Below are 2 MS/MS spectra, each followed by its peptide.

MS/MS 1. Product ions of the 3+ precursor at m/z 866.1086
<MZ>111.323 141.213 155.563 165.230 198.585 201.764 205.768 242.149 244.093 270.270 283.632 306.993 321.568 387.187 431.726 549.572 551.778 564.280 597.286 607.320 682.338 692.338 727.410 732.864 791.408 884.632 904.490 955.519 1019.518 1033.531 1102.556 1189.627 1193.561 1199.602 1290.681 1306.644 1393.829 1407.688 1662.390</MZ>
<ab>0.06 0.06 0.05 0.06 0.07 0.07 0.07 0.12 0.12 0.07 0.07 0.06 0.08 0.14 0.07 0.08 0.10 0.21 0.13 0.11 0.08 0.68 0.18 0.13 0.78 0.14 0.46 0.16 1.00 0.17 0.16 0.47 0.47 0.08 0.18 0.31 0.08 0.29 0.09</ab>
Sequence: LQVEHPVTEC[+57.0215]ITGLDLVQEM[+15.9949]IR (prob. 99%)
Fragment matches:
242.149	b2
387.187	internal TGLD
564.280	y4
597.286	b10^2
607.320	b5
692.338	y5
727.410	y6-64
732.864	b13^2
791.408	y6
904.490	b8
955.519	y8-64
1019.518	y8
1033.531	b9
1189.627	y10
1193.561	b10
1290.681	y11
1306.644	b11
1407.688	b12

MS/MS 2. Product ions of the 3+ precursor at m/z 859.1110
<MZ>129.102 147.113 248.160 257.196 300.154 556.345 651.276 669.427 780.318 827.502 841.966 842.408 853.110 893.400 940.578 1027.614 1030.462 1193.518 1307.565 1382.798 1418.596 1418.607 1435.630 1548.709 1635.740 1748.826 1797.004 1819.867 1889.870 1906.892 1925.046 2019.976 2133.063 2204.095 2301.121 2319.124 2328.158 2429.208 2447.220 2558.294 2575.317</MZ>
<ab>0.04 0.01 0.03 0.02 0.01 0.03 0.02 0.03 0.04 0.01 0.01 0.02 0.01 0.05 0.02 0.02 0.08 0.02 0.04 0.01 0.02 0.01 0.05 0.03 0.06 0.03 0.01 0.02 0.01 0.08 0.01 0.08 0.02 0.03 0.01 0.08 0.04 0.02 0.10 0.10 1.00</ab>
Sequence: KKDALLSALSIQNYHLEC[+57.0215]NETK (prob. 99%)
Fragment matches:
129.102	b2^2
147.113	y1
248.160	y2
257.196	b2
300.154	internal DAL
556.345	b5
651.276	y5
669.427	b6
780.318	y6
827.502	b8
841.966	b15^2
853.110	prec-18^3
893.400	y7
940.578	b9
1027.614	b10
1030.462	y8
1193.518	y9
1307.565	y10
1382.798	b13
1418.596	y11-17
1435.630	y11
1548.709	y12
1635.740	y13
1748.826	y14
1819.867	y15
1889.870	y16-17
1906.892	y16
1925.046	b17
2019.976	y17
2133.063	y18
2204.095	y19
2301.121	y20-18
2319.124	y20
2328.158	b20
2429.208	b21
2447.220	y21
2575.317	prec

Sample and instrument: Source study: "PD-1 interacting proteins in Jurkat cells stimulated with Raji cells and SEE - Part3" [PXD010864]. The biological material was derived from Homo sapiens. Affinity purification-mass spectrometry of Twin-Strep-tagged PD-1 expressed in Jurkat T cells to define the PD-1 interactome after contact with Raji B cells, with or without PD-L1 and the superantigen SEE. Cells were lysed before or 2 and 5 min after contact, with untagged PD-1 Jurkat cells as specificity controls, in three biological replicates. The runs here are peak lists from data-dependent runs used for spectral library building. Recorded for this sample: strain: Jurkat T cells with Raji B cells; material: cell lysate; extract: Strep-Tactin affinity purification of PD-1 complexes. The digesting enzyme was trypsin. The mass spectrometer was Orbitrap Fusion Lumos. Multiply charged fragments may be listed at their singly charged m/z, since the data were charge-deconvoluted.